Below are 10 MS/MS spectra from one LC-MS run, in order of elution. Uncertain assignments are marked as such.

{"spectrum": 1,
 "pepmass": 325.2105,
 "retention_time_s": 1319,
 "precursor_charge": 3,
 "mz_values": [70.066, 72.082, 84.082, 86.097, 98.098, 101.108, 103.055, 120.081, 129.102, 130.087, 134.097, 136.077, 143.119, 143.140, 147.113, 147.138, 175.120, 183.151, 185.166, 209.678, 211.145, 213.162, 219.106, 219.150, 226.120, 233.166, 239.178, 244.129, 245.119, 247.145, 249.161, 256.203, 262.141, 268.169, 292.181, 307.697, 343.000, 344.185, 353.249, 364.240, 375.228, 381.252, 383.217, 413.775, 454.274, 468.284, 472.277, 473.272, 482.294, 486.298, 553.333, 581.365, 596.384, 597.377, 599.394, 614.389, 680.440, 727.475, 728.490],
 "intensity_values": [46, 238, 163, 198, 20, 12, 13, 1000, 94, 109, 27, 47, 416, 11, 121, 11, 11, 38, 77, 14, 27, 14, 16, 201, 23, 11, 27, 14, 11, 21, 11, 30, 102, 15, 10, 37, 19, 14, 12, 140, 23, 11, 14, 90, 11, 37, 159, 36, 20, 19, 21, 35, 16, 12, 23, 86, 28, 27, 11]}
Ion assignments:
147.113 y1
262.141 y2
375.228 y3
472.277 y4
614.389 y5
307.697 y5++
727.475 y6
364.240 y6++
413.775 y7++
247.145 b2
599.394 b5
129.102 y1-H2O
130.087 y1-NH3
244.129 y2-H2O
596.384 y5-H2O
219.150 a2
183.151 int. PI-CO
185.166 int. VI-CO
211.145 int. PI
213.162 int. VI
256.203 int. IK[+14.0157]
468.284 int. K[+14.0157]PID
70.066 imm. P
72.082 imm. V
84.082 imm. K-NH3
86.097 imm. L/I
101.108 imm. K
120.081 imm. F
First choice: FVIK[+14.0157]PIDK
Estimated probability: 90%
Lower-ranked matches: none found
Modified residues: methylation on K4; Formula: C48H80N10O11; Theoretical neutral mass: 972.6008 Da; Precursor mass error: +9.1 ppm; Backbone bonds with an ion: 7 of 7; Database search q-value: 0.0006

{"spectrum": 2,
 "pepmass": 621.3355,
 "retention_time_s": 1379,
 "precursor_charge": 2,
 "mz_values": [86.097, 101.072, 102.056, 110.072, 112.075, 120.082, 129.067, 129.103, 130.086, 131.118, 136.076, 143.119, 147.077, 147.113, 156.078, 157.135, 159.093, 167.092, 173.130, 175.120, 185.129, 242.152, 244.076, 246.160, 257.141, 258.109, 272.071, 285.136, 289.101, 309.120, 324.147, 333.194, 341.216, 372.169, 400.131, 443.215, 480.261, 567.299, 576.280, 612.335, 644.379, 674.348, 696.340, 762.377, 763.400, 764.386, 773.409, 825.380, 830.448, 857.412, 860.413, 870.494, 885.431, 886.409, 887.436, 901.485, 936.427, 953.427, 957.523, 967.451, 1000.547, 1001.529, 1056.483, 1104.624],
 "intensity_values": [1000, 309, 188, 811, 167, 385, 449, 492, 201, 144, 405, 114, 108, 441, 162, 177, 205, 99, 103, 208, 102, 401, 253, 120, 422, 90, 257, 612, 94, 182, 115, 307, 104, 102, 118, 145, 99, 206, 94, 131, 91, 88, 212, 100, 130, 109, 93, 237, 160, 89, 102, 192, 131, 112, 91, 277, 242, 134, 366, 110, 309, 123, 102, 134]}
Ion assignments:
147.113 y1
870.494 y7
957.523 y8
285.136 b2
372.169 b3
129.103 y1-H2O
130.086 y1-NH3
257.141 a2
612.335 precursor-H2O++
86.097 imm. L/I
102.056 imm. E
110.072 imm. H
120.082 imm. F
First choice: HFSPEELK[+27.9949]VK
Estimated probability: 25%
Lower-ranked matches: none found

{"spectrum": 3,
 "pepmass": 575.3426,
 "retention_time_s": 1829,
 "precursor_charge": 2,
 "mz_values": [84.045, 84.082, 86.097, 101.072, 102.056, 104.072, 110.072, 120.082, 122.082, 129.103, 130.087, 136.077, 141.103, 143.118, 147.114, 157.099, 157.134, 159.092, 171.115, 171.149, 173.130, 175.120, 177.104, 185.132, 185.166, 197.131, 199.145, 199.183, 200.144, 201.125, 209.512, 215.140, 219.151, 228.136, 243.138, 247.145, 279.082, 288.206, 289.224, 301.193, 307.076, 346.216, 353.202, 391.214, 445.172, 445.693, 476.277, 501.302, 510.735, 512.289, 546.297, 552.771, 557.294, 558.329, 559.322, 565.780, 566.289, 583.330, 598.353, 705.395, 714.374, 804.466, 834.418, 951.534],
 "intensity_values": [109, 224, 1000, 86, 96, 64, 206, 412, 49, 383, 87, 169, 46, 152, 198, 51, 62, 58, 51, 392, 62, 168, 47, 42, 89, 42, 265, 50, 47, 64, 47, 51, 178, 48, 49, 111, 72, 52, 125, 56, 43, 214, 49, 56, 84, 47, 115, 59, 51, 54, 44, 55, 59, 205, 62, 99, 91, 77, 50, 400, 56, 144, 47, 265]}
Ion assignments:
147.114 y1
289.224 y2
501.302 y4
558.329 y5
705.395 y6
353.202 y6++
804.466 y7
951.534 y8
476.277 y8++
199.145 b2
346.216 b3
129.103 y1-H2O
130.087 y1-NH3
171.149 a2
84.082 imm. K-NH3
120.082 imm. F
First choice: VVFVFGPDK[+14.0157]K
Estimated probability: 90%
Lower-ranked matches: none found
Modified residues: methylation on K9; Formula: C57H88N12O13; Theoretical neutral mass: 1148.6594 Da; Precursor mass error: +9.8 ppm; Backbone bonds with an ion: 7 of 9; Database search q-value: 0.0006; Protein match: Peroxiredoxin-6 (PRDX6, P30041); Organism: Homo sapiens

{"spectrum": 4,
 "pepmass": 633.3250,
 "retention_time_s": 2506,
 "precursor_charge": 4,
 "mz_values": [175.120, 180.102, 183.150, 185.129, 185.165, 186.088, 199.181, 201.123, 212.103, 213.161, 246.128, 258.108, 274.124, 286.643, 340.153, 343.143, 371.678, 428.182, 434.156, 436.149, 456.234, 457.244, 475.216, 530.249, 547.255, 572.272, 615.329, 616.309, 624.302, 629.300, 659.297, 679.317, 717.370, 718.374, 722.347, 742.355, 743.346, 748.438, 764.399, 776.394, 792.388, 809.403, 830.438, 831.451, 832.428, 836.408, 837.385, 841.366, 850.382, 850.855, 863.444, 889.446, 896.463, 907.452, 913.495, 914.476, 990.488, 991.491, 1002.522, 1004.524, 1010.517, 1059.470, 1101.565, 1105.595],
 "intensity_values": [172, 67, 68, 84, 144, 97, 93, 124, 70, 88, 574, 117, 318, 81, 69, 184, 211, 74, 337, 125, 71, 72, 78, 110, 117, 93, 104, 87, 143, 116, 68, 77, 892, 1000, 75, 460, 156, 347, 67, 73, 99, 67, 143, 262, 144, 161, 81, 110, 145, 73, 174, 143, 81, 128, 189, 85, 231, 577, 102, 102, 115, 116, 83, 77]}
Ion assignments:
175.120 y1
572.272 y5
286.643 y5++
629.300 y6
742.355 y7
371.678 y7++
1059.470 y10
530.249 y10++
213.161 b2
185.165 a2
First choice: IVPLP[+15.9949]GPP[+15.9949]GAEGLPGSP[+15.9949]GFP[+15.9949]GPQGDR
Estimated probability: 10%
Lower-ranked matches: IVPLP[+15.9949]GPPGAEGLP[+15.9949]GSP[+15.9949]GFP[+15.9949]GPQGDR (10%); IVPLPGPP[+15.9949]GAEGLP[+15.9949]GSP[+15.9949]GFP[+15.9949]GPQGDR (10%)

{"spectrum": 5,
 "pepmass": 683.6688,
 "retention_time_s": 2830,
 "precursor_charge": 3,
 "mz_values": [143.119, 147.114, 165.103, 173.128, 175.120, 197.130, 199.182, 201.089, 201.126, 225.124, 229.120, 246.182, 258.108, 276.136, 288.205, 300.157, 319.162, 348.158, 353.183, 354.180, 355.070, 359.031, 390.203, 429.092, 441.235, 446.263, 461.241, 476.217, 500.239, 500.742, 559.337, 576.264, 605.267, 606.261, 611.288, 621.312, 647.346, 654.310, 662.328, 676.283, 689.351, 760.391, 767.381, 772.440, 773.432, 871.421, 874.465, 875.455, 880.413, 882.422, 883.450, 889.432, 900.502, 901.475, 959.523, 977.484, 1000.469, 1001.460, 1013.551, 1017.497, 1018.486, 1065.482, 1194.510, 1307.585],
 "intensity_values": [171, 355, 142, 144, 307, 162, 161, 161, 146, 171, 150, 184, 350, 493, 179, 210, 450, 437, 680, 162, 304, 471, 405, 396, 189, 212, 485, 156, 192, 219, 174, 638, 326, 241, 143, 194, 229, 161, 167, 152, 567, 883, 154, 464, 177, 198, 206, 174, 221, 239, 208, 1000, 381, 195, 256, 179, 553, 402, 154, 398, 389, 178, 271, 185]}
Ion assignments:
147.114 y1
319.162 y3
1065.482 y8
1194.510 y9
1307.585 y10
654.310 y10++
767.381 y12++
882.422 y14++
611.288 b6-H2O
First choice: MGPTELLIEME[+57.0215]DWKGDK
Estimated probability: 10%
Lower-ranked matches: MGPTELLIEM[+57.0215]EDWKGDK (10%); MGPTELLIEMED[+57.0215]WKGDK (10%); MGPTELLIEMEDWK[+57.0215]GDK (5%)

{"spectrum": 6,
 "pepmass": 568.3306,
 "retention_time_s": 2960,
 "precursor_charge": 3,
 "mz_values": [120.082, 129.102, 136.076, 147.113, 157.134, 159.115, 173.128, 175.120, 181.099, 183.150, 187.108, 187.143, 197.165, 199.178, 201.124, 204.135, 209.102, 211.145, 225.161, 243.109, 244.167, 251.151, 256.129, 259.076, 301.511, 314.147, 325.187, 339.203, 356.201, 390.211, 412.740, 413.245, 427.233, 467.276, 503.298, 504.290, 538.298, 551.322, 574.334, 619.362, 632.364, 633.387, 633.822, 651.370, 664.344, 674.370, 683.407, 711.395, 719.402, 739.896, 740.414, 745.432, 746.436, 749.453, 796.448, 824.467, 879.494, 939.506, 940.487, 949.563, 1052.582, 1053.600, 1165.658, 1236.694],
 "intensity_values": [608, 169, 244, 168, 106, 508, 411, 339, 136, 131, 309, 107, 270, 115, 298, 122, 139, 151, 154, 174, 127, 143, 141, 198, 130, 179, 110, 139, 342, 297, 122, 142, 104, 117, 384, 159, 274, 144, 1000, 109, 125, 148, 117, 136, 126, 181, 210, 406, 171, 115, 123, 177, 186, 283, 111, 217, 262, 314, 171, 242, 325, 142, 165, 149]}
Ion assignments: no assignments
First choice: no confident match

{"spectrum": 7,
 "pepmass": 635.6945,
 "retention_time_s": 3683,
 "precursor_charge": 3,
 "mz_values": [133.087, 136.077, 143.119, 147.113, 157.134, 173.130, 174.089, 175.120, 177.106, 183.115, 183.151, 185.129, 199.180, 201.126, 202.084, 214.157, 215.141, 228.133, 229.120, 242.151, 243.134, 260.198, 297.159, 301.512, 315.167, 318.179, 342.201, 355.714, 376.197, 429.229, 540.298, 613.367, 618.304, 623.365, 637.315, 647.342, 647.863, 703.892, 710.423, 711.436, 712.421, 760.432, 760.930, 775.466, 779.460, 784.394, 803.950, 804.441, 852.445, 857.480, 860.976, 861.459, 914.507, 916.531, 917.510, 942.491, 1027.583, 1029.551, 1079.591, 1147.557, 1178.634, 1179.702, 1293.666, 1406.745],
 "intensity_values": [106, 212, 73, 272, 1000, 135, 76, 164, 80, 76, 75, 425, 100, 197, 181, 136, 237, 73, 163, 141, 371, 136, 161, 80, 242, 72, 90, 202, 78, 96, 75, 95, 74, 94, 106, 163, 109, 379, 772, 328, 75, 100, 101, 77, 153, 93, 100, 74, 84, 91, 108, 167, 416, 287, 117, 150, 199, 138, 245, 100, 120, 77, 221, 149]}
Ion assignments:
147.113 y1
260.198 y2
623.365 y5
779.460 y6
916.531 y7
1079.591 y8
540.298 y8++
1178.634 y9
1293.666 y10
647.342 y10++
1406.745 y11
703.892 y11++
760.432 y12++
803.950 y13++
860.976 y14++
917.510 y15++
185.129 b2
852.445 y14-NH3++
157.134 a2
173.130 int. SI-CO
174.089 int. NS-CO
183.115 int. SI-H2O
201.126 int. SI
202.084 int. NS
228.133 int. LN
229.120 int. ID
297.159 int. LNS-H2O
315.167 int. LNS
342.201 int. IID
136.077 imm. Y
760.930 y12++ 13C
First choice: ALNSIIDVYHK[+27.9949]YSLIK
Estimated probability: 85%
Lower-ranked matches: none found
Modified residues: formylation on K11; Formula: C89H141N21O25; Theoretical neutral mass: 1904.0407 Da; Precursor mass error: +11.0 ppm; Backbone bonds with an ion: 13 of 15; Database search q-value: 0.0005; Protein match: Protein S100-A8 (S100A8, P05109); Organism: Homo sapiens

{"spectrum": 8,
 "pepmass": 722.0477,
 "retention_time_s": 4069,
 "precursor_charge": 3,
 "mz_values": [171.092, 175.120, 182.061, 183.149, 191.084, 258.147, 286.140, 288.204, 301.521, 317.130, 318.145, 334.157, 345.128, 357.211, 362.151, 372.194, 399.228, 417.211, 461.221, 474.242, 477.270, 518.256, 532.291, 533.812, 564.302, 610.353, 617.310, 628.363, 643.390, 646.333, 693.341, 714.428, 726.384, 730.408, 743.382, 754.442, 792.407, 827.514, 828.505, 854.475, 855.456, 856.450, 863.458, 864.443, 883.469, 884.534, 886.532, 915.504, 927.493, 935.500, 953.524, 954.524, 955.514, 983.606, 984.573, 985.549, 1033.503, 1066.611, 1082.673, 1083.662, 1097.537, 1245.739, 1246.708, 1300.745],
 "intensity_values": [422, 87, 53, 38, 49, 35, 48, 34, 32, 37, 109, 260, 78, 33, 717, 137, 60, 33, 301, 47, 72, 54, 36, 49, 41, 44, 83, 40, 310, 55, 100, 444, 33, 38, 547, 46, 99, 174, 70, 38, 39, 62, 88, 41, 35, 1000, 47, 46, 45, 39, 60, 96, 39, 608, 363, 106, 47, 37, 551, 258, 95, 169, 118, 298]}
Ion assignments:
477.270 y5
564.302 y6
693.341 y7
792.407 y8
863.458 y9
1097.537 y11
286.140 b2
399.228 b3
754.442 b6
883.469 b7
954.524 b8
258.147 a2
First choice: K[+27.9949]ELLELEALSM[+15.9949]AVESTGTAK
Estimated probability: 35%
Lower-ranked matches: none found

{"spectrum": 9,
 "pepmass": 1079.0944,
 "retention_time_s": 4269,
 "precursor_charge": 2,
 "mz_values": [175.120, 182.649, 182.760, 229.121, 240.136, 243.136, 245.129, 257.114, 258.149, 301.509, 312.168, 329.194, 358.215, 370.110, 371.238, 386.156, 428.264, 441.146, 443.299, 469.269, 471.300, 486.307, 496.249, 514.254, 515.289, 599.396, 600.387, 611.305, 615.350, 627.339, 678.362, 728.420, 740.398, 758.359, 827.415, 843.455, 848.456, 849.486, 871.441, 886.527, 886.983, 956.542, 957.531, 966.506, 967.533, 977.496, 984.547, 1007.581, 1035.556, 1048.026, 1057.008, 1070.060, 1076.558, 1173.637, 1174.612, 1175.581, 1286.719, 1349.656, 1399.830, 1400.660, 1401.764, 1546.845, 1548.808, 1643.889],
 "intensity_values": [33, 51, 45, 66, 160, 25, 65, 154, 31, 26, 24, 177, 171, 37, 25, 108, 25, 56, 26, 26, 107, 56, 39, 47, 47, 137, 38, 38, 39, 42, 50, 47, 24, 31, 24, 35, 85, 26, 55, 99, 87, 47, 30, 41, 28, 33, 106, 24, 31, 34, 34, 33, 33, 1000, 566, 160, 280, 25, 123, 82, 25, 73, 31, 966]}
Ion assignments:
175.120 y1
329.194 y3
428.264 y4
515.289 y5
678.362 y6
848.456 y8
977.496 y9
1076.558 y10
1173.637 y11
1286.719 y12
1546.845 y14
1643.889 y15
1007.581 y18++
257.114 b2
386.156 b3
514.254 b4
611.305 b5
758.359 b6
871.441 b7
984.547 b8
740.398 b13++
312.168 y3-NH3
496.249 b4-H2O
967.533 b8-NH3
229.121 a2
956.542 a8
1070.060 precursor-H2O++
243.136 int. LE
245.129 int. PF
358.215 int. PFL
471.300 int. PFLL
486.307 int. KPFL
First choice: [+27.9949]-DLEKPFLLPVEAVYSVPGR
Estimated probability: 85%
Lower-ranked matches: none found
Modified residues: formylation on the N-terminus; Formula: C101H157N23O29; Theoretical neutral mass: 2156.1518 Da; Precursor mass error: +10.4 ppm; Backbone bonds with an ion: 16 of 18; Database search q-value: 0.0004; Protein match: Elongation factor Tu, mitochondrial (TUFM, P49411); Organism: Homo sapiens

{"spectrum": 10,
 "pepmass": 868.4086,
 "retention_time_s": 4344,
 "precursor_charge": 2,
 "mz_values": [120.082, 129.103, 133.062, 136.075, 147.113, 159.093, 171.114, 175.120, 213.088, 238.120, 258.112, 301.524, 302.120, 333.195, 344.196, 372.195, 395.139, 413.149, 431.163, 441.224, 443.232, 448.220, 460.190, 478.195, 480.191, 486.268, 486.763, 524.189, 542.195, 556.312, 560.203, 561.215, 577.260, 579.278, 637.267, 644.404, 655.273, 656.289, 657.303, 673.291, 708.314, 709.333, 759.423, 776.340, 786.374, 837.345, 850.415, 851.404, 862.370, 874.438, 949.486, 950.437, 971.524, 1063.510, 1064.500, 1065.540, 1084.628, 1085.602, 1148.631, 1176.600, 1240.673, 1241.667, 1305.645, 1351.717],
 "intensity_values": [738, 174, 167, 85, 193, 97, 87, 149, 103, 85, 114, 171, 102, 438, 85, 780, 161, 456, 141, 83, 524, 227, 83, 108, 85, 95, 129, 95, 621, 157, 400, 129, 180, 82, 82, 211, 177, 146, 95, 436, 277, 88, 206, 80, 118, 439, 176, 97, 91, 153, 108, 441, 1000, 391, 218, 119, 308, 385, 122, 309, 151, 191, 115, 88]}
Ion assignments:
147.113 y1
333.195 y2
448.220 y3
577.260 y4
708.314 y5
837.345 y6
950.437 y7
1063.510 y8
1176.600 y9
1305.645 y10
431.163 b4
560.203 b5
673.291 b6
786.374 b7
129.103 y1-H2O
413.149 b4-H2O
542.195 b5-H2O
655.273 b6-H2O
302.120 a3
159.093 imm. W
First choice: [+27.9949]-MGP[+15.9949]TELLIEMEDWK
Estimated probability: 40%
Lower-ranked matches: [+27.9949]-M[+15.9949]GPTELLIEMEDWK (40%)
Protein match: Fibrinogen beta chain (FGB, P02675); Organism: Homo sapiens

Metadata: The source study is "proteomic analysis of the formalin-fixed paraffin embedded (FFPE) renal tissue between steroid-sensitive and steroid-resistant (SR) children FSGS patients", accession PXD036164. The sample originates from Homo sapiens. Sample conditions: material: kidney biopsy, formalin-fixed paraffin-embedded; clinical group: focal segmental glomerulosclerosis (children). Cleaved with trypsin. Instrument: Q Exactive HF (fragmentation by HCD).